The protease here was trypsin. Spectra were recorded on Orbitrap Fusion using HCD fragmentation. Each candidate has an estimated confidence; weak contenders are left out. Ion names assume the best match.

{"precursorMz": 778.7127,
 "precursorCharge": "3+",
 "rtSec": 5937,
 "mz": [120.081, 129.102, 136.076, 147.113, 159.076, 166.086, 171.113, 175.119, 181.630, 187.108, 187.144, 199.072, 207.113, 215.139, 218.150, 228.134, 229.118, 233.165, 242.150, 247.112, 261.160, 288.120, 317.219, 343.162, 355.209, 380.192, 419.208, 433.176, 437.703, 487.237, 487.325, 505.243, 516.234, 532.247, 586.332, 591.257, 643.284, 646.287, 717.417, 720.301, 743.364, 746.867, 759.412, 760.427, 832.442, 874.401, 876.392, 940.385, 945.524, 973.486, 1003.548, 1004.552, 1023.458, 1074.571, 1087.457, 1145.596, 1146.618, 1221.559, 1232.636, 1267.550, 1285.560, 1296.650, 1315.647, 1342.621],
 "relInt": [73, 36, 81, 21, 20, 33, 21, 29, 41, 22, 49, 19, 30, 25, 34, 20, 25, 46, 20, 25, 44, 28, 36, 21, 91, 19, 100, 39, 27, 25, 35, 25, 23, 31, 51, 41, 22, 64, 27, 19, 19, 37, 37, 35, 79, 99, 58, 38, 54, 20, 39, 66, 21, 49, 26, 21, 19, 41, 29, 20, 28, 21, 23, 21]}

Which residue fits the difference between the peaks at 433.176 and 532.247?
With a residue mass of 99.068, valine (V) matches the gap of 99.071.

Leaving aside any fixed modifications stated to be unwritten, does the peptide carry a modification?
Modified: yes (oxidation on M2).

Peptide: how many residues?
22 residues in total.

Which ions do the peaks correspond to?
874.401: b8
832.442: y8
646.287: b6
945.524: y9
1074.571: y10
433.176: b4
129.102: y1-H2O
317.219: y3
487.325: y5
218.150: y2
532.247: b5
1232.636: y12
288.120: int ESA
717.417: y7
247.112: b2
343.162: int NID
147.113: y1

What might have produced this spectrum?
VM[Oxidation]ADVNIDVESAEIDTEGLVAK
Est. probability: 99%
Alternatives: nothing close